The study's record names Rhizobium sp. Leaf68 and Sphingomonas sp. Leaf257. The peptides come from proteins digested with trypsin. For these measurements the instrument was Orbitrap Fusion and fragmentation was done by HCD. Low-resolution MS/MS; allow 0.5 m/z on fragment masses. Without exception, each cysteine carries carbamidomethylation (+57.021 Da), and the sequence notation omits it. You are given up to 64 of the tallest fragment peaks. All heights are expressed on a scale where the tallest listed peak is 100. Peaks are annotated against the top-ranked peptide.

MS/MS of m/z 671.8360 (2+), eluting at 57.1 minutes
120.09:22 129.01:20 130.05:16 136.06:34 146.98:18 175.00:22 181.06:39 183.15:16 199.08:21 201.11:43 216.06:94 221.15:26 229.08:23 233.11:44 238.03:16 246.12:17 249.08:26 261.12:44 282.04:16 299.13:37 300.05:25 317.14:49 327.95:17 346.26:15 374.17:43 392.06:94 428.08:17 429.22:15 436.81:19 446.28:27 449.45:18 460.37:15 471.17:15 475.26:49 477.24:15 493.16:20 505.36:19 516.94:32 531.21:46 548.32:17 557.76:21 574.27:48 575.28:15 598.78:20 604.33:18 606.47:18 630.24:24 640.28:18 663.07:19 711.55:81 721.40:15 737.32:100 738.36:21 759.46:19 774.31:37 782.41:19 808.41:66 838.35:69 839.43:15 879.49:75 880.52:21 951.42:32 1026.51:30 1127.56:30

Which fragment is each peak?
146.98 (y1 +K) | 246.12 (y2 +V) | 446.28 (y4 +EA) | 574.27 (y6 +GA) | 721.40 (y7 +F) | 808.41 (y8 +S) | 879.49 (y9 +A) | 1026.51 (y10 +F) | 1127.56 (y11 +T) | 216.06 (b2 +SQ) | 129.01 (y1-H2O) | 199.08 (b2-NH3) | 604.33 (b6-H2O) | 299.13 (b3-H2O or y3-H2O) | 317.14 (b3 or y3) | 663.07 (precursor-H2O²⁺) | 120.09 (F immonium) | 575.28 (y6 iso1) | 880.52 (y9 iso1)

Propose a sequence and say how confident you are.
1. SQTFASFGAEAVK | very high

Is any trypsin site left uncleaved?
There are none.

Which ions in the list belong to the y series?
y1, y2, y4, y6, y7, y8, y9, y10 and y11.

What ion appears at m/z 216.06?
m/z 216.06: b2, the first 2 residues (SQ), charge 1+.